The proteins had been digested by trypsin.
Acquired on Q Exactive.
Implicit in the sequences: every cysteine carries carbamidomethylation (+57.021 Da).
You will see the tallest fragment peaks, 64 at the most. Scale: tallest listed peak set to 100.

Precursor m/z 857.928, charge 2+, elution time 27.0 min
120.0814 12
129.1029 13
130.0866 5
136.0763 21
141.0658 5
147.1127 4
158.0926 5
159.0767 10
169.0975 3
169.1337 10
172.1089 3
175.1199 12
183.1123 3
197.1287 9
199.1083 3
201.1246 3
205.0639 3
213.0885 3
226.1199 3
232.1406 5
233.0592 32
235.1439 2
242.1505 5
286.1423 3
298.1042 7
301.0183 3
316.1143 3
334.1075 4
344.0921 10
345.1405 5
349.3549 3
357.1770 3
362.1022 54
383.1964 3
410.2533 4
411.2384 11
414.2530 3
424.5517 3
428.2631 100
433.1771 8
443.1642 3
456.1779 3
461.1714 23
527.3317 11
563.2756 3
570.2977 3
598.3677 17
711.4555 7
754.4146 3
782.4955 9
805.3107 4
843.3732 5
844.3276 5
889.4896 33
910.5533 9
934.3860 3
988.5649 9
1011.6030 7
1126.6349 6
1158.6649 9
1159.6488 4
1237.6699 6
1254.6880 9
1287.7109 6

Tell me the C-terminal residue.
It is arginine (R).

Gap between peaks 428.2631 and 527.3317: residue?
The difference is 99.0686, which corresponds to valine (V), residue mass 99.0684.

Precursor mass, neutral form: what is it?
The neutral mass is 1713.841 Da, from (m/z − 1.00728) × 2.

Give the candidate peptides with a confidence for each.
1) [+27.9949]-GM[+15.9949]EVQDTGAAIAVPVGR [good]

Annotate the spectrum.
141.07	int. TG-H2O
158.09	y1-NH3
159.08	int. TG
169.13	int. VP-CO
175.12	y1
197.13	int. VP
205.06	a2
232.14	y2
233.06	b2
298.10	b3-CH4SO
334.11	a3
344.09	b3-H2O
345.14	int. QDT
357.18	int. EVQ
362.10	b3
410.25	y4-H2O
411.24	y4-NH3
428.26	y4
433.18	a4
443.16	b4-H2O
461.17	b4
527.33	y5
598.37	y6
711.46	y7
782.50	y8
805.31	b7
844.33	b8-H2O
910.55	y10
1011.60	y11
1126.63	y12
1237.67	y13-NH3
1254.69	y13